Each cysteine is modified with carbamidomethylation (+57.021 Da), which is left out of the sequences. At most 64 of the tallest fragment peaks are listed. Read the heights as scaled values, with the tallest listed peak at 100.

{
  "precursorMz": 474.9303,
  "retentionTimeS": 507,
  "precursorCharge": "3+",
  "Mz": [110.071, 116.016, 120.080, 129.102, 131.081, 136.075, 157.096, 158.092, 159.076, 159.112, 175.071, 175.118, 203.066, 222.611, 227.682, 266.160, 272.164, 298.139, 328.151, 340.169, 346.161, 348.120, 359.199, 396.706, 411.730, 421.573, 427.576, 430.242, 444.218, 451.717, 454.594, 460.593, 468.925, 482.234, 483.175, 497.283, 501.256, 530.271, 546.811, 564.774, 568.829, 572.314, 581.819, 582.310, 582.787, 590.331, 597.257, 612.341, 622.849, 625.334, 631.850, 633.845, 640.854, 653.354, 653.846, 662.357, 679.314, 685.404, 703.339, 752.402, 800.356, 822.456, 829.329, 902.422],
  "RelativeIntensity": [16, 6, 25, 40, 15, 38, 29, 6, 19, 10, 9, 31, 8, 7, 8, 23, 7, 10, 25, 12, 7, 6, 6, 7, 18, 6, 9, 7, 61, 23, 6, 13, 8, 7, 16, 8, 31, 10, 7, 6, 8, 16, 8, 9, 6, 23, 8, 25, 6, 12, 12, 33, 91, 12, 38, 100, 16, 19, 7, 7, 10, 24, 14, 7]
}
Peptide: VGSSVK[Carbamyl]HLKPGDR (confidence 0.90)
Mods: carbamylation on K6
Elemental formula: C60H103N21O19
Calculated mass: 1421.7739 Da
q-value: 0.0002
Protein: Sorbitol dehydrogenase (SORD, Q00796)
Species: Homo sapiens
Matched peaks: 110.071 is immonium H, 129.102 is a2, 157.096 is b2, 158.092 is y1-NH3, 175.071 is SS internal, 175.118 is y1, 222.611 is y4²⁺, 411.730 is y7²⁺, 444.218 is y4, 468.925 is p-H2O³⁺, 497.283 is y8²⁺, 546.811 is y9²⁺, 572.314 is y5, 581.819 is y10-NH3²⁺, 590.331 is y10²⁺, 625.334 is y11-NH3²⁺, 633.845 is y11²⁺, 653.354 is y12-H2O²⁺, 653.846 is y12-NH3²⁺, 662.357 is y12²⁺, 685.404 is y6, 822.456 is y7

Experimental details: Organism: Homo sapiens. Experimental condition: material: colon biopsy tissue; clinical group: severe ulcerative colitis; treatment: none (no infliximab history). Proteins were proteolysed with trypsin. The instrument in this experiment was Orbitrap Exploris 480; ions were fragmented by HCD.